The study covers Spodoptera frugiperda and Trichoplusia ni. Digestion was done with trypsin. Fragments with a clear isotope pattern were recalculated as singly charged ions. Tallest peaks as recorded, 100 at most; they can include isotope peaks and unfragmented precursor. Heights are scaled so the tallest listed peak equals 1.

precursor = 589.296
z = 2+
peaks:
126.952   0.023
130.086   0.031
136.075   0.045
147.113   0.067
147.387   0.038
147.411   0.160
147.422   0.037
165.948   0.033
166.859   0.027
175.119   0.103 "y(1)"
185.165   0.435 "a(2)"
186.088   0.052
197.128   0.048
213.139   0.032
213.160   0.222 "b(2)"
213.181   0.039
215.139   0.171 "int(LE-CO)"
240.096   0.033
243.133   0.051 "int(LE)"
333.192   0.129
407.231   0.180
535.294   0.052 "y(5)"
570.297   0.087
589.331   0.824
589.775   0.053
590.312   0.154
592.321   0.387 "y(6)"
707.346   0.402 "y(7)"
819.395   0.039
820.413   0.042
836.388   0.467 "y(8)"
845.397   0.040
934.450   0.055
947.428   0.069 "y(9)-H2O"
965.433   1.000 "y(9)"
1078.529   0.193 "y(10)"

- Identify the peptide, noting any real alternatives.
  VLEEN(+0.98)GGGFVR [99%]

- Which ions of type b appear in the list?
  b2.

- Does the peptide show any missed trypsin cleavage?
  Missed sites: 0.

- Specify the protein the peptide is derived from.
  DNA-directed RNA polymerase III subunit RPC3 (LOC118271117, A0A9R0DRC6, Spodoptera frugiperda), residues 287 to 297; it is shared, with other genes numbering 1.

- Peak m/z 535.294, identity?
  The ion at m/z 535.294 is y(5), corresponding to the last 5 residues (GGFVR), charge 1+.